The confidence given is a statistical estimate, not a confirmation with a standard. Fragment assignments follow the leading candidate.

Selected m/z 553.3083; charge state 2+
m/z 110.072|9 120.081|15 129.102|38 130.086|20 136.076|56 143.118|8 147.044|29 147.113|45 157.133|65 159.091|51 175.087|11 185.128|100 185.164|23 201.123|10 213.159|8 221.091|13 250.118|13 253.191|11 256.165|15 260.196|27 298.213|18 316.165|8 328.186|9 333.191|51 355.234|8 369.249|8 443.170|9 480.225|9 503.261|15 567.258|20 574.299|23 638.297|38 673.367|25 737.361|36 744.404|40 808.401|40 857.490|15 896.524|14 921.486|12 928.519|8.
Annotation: 147.113 [y1+ +K] | 333.191 [y2+ +W] | 480.225 [y3+ +M[Oxidation]] | 567.258 [y4+ +S] | 638.297 [y5+ +A] | 737.361 [y6+ +V] | 808.401 [y7+ +A] | 921.486 [y8+ +I] | 185.128 [b2+ +IA] | 298.213 [b3+ +I] | 369.249 [b4+ +A] | 129.102 [y1-H2O+] | 130.086 [y1-NH3+] | 316.165 [y2-NH3+] | 503.261 [y4-CH4SO+] | 574.299 [y5-CH4SO+] | 673.367 [y6-CH4SO+] | 744.404 [y7-CH4SO+] | 857.490 [y8-CH4SO+] | 928.519 [y9-CH4SO+] | 157.133 [a2+] | 256.165 [internal-AIA] | 355.234 [internal-AIAV] | 159.091 [W immonium]
Call: IAIAVASM[Oxidation]WK
Assignment confidence: 0.99
Runners-up: n/a
PTMs: oxidation on M8
Molecular formula: C51H84N12O13S
Calculated mass: 1104.6002 Da
Error: +1.7 ppm
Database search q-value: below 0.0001
Measured neutral mass: 1104.602 Da
Stretches of unproven order: I1-A2

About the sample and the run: Protease for the digest: trypsin. Fragmentation was carried out by HCD, with Q Exactive as the instrument.